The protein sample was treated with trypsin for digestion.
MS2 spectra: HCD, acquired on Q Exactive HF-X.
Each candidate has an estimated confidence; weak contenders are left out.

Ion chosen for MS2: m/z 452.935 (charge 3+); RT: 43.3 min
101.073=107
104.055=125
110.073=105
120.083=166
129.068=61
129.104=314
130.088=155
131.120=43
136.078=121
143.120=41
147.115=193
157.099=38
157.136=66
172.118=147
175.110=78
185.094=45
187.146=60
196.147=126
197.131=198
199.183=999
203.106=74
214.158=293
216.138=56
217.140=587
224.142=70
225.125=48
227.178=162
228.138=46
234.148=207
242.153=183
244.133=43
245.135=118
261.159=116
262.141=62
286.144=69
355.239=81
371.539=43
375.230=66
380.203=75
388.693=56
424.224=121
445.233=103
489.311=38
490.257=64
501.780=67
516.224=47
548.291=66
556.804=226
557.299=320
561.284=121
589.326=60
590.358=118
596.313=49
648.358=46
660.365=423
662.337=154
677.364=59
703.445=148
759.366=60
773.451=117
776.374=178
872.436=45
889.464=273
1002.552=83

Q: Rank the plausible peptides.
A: LIQILNTHYNK, fairly confident

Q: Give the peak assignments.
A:
- 101.073: immonium Q
- 110.073: immonium H
- 129.104: y(1)-H2O
- 130.088: y(1)-NH3
- 136.078: immonium Y
- 147.115: y(1)
- 199.183: a(2)
- 214.158: internal-IQ-CO
- 227.178: b(2)
- 228.138: internal-LN
- 242.153: internal-IQ
- 244.133: y(2)-NH3
- 261.159: y(2)
- 355.239: b(3)
- 388.693: y(6)(2+)
- 424.224: y(3)
- 445.233: y(7)(2+)
- 501.780: y(8)(2+)
- 516.224: internal-NTHY
- 556.804: y(9)-H2O(2+)
- 557.299: y(9)-NH3(2+)
- 561.284: y(4)
- 662.337: y(5)
- 776.374: y(6)
- 872.436: y(7)-NH3
- 889.464: y(7)
- 1002.552: y(8)
Looks chimeric with: MIAVDLDK, 2+, precursor 452.75. Ions: b(2) 245.135, y(2) 262.141, y(3) 375.230, y(4) 490.257, y(5) 589.326, y(6) 660.365, y(7) 773.451